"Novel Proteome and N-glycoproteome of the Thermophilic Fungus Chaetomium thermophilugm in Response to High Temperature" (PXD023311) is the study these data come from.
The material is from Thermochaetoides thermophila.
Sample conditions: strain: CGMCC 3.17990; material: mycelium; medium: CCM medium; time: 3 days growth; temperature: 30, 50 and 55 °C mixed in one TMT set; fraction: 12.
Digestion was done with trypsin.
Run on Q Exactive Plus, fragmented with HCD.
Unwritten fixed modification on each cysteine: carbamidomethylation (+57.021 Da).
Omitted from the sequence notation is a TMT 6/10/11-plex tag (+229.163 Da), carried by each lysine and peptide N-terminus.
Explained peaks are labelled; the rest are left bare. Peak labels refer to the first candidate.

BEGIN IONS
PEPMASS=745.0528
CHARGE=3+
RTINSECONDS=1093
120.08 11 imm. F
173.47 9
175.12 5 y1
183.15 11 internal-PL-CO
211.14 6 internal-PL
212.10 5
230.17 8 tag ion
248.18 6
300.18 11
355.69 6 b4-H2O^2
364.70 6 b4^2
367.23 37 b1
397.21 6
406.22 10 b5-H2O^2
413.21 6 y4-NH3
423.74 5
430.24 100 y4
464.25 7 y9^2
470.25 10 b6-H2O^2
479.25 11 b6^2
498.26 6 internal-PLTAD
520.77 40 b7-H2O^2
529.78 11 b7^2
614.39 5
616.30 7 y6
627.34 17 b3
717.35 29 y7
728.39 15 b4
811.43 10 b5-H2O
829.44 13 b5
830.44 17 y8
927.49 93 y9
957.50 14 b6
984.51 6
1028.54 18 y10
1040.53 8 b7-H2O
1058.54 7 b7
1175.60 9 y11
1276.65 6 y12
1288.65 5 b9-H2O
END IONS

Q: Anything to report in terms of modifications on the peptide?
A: No modifications to list.

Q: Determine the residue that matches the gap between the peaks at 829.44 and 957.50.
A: The match is glutamine (Q): gap 128.06, residue mass 128.06.

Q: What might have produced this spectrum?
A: HPYTTQTFTPLTADPSAR
Certainty: almost certain, 99%

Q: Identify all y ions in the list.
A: y1, y4, y6, y7, y8, y9, y10, y11 and y12.

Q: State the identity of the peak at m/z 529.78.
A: The identity of the m/z 529.78 peak is b7^2: the first 7 residues (HPYTTQT), charge 2+.

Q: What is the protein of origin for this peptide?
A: Ureidoglycolate hydrolase-like protein (CTHT_0046340, G0S9L7, Chaetomium thermophilum), residues 124 to 141.

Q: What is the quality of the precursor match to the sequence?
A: Theoretical m/z = 745.0532, thus error = -0.5 ppm.